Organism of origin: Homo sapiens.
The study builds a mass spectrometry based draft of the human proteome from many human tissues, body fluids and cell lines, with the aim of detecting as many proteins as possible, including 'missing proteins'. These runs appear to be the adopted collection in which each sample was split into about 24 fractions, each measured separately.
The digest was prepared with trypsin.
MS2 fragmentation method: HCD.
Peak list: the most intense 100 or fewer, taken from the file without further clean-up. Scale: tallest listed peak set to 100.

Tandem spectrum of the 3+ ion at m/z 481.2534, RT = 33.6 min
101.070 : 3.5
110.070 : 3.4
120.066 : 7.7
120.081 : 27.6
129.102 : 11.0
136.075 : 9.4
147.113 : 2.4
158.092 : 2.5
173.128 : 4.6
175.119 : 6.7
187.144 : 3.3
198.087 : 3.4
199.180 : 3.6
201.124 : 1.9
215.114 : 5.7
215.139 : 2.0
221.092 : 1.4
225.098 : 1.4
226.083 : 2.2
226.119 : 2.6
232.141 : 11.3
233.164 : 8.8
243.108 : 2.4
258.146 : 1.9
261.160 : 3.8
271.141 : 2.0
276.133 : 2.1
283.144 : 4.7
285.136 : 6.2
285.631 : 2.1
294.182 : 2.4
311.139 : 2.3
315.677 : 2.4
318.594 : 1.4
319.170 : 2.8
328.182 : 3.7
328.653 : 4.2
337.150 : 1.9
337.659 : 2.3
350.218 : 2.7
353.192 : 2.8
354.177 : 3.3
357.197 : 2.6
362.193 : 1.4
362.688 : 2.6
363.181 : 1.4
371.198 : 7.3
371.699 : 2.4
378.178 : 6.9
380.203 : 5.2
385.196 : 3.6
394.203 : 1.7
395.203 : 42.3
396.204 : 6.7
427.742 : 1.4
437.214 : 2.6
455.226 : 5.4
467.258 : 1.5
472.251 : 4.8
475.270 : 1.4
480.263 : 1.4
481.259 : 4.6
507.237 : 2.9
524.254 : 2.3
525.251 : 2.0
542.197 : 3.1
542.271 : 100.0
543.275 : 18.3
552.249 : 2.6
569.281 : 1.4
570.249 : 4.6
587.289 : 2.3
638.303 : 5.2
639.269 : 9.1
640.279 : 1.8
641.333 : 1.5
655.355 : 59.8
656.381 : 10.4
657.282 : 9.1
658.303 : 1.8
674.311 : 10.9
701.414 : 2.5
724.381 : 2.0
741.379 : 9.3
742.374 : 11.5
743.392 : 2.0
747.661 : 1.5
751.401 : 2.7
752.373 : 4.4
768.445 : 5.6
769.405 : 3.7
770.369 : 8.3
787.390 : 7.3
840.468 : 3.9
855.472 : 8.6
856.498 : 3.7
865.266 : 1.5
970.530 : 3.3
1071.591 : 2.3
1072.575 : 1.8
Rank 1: QNKTN[+0.9840]SILFYGR, 99%
Mods: deamidation on N5 | Chemical formula: C64H100N18O20 | Calculated monoisotopic mass: 1440.7361 Da | Mass error: +1.6 ppm
Peak labels:
101.07	a1
120.08	imm. F
136.08	imm. Y
158.09	y1-NH3
173.13	internal SI-CO
175.12	y1
201.12	internal SI
215.11	a2
221.09	internal YG
225.10	b2-H2O
226.08	b2-NH3
232.14	y2
233.16	internal LF-CO
243.11	b2
261.16	internal LF
283.14	internal FY-CO
285.14	b5-H2O++
285.63	b5-NH3++
311.14	internal FY
328.18	y5++
328.65	b6-H2O++
337.66	b6++
353.19	b3-H2O
354.18	b3-NH3
378.18	y3-NH3
385.20	b7-H2O++
394.20	b7++
395.20	y3
396.20	y3 isotope
455.23	b4-NH3
472.25	b4
525.25	y4-NH3
542.27	y4
543.28	y4 isotope
570.25	b5-NH3
655.36	y5
657.28	b6-NH3
674.31	b6
768.45	y6
770.37	b7-NH3
787.39	b7
855.47	y7